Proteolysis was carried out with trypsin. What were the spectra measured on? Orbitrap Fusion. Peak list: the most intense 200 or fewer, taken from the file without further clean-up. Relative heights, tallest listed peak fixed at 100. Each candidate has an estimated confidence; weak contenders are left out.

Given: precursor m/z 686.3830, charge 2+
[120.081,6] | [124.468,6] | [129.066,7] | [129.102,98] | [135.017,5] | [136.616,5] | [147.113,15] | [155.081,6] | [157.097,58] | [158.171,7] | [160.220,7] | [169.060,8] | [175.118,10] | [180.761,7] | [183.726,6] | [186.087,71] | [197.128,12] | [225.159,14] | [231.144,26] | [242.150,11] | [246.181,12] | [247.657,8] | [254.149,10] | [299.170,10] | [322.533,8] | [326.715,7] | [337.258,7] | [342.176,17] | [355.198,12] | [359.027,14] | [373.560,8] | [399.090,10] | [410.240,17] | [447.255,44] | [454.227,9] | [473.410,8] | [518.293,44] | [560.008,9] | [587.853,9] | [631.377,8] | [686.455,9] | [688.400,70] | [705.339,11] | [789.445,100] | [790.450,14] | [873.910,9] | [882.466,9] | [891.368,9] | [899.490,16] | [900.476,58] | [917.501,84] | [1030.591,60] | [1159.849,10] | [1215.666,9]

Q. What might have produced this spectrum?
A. GVGQIQTGLANSVK (99%)

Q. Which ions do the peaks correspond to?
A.
- a2, 129.10
- y1, 147.11
- b2, 157.10
- internal GQ, 186.09
- internal QI, 242.15
- y2, 246.18
- internal GQI, 299.17
- b4, 342.18
- y4, 447.26
- y5, 518.29
- y6, 631.38
- y7, 688.40
- y8, 789.45
- y8 iso1, 790.45
- y9-18, 899.49
- y9-17, 900.48
- y9, 917.50
- y10, 1030.59
- y12, 1215.67

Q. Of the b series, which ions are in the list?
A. b2 and b4.

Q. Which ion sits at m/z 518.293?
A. m/z 518.293: y5, the last 5 residues (ANSVK), charge 1+.

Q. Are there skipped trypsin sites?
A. No.

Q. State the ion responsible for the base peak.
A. m/z: 789.445 | Ion: y8 | Description: the last 8 residues (TGLANSVK), charge 1+